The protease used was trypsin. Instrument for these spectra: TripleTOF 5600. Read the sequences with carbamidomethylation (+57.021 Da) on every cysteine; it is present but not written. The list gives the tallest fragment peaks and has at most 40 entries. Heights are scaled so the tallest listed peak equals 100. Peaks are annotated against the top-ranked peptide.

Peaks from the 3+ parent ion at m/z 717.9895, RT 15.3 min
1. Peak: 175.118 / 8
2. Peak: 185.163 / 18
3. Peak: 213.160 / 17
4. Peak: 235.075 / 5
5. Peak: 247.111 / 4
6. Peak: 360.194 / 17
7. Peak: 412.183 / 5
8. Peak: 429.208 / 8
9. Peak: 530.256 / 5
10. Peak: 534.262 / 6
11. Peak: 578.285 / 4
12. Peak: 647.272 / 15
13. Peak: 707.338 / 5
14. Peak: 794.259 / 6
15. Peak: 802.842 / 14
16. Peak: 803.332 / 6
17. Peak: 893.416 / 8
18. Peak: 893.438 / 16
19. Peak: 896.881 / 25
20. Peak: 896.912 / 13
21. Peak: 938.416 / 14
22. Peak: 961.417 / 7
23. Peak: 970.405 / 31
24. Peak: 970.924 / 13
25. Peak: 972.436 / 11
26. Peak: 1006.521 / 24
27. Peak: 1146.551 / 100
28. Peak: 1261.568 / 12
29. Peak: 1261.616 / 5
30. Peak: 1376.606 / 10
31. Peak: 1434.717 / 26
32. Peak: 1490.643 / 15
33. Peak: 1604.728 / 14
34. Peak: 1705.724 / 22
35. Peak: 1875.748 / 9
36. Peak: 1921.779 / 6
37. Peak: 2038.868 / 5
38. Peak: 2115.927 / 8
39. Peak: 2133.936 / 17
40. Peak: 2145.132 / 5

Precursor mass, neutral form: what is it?
2150.947 Da, from (m/z − 1.00728) × 3.

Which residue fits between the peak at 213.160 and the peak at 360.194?
A gap of 147.034 fits methionine (M) with oxidation, residue mass 147.035.

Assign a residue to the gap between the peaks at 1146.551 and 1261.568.
With a residue mass of 115.027, aspartate (D) matches the gap of 115.017.

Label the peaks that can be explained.
y1 +R (175.118); y4 +PFD (534.262); y10 (1146.551); y11 +D (1261.568); y12 +D (1376.606); y13 +N (1490.643); y14^2 +N (802.842); y15 +T (1705.724); y16^2 +S (896.881); y17^2 +M[Oxidation] (970.405); y17^3 (647.272); y18 +V (2038.868); b2 +IV (213.160); b3 +M[Oxidation] (360.194); y8-17 (961.417); y17-18 (1921.779); y17-64^2 (938.416); b4-18 (429.208); b5-18 (530.256); a2 (185.163); int(M[Oxidation]S) (235.075); int(VM[Oxidation]) (247.111); y14^2 M+1 (803.332)

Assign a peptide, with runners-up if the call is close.
1) IVM[Oxidation]STNNDDPAGACRPFDR: 0.99